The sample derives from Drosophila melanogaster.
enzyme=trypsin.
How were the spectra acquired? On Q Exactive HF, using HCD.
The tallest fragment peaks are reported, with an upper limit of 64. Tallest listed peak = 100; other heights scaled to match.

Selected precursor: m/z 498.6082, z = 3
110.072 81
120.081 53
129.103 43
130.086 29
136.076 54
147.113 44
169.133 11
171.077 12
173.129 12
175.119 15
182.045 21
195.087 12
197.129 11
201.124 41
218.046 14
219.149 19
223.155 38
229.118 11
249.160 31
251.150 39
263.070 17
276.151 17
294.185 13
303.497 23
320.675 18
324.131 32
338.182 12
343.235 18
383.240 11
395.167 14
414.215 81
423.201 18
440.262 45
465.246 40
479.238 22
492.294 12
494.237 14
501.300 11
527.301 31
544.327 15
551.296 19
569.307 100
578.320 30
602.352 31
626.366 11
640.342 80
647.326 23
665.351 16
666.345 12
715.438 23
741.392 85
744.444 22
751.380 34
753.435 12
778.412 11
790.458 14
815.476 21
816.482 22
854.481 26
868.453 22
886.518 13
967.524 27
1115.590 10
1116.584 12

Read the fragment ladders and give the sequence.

The 3+ precursor at m/z 498.6082 corresponds to a neutral mass of 1492.803 Da.

y series read C-terminus first; origin at water plus a proton (19.018):
y1 147.113: +128.095 = K
y3 383.240: +236.127 = tentatively H + V, order unknown
y4 440.262: +57.022 = G
y5 569.307: +129.045 = E
y6 640.342: +71.035 = A
y7 753.435: +113.093 = L/I
y8 868.453: +115.018 = D
y9 967.524: +99.071 = V
Subtract the last y ion from the whole peptide (MH+): 526.29 = an unresolved gap

Reading the b ions from the N-terminus, with a proton (1.007) as the start:
b(n) 414.215: +413.208 = an unresolved gap
b(n) 527.301: +113.086 = L/I
b(n) 626.366: +99.065 = V
b(n) 741.392: +115.026 = D
b(n) 854.481: +113.089 = L/I

These singly charged ions give only part of the sequence: [gap 413.208]LVDLAEG[gap 236.127]K. Each L may be isoleucine.

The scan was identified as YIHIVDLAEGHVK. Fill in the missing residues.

413.208 = YIH (calculated 413.206)
236.127 = HV (calculated 236.127)
Whole peptide: calculated 1492.804 Da, measured 1492.803.

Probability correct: 0.99
Identified fragments:
110.072  imm. H
129.103  y1-H2O
130.086  y1-NH3
136.076  imm. Y
147.113  y1
195.087  int. GH
201.124  int. DL-CO
223.155  int. IH-CO
229.118  int. DL
249.160  a2
251.150  int. IH
276.151  y5-H2O 2+
320.675  y6 2+
324.131  int. EGH
383.240  y3
395.167  int. AEGH
414.215  b3
423.201  int. EGHV
440.262  y4
465.246  int. HIVD
527.301  b4
551.296  y5-H2O
569.307  y5
626.366  b5
640.342  y6
665.351  b12-H2O 2+
741.392  b6
753.435  y7
854.481  b7
868.453  y8
967.524  y9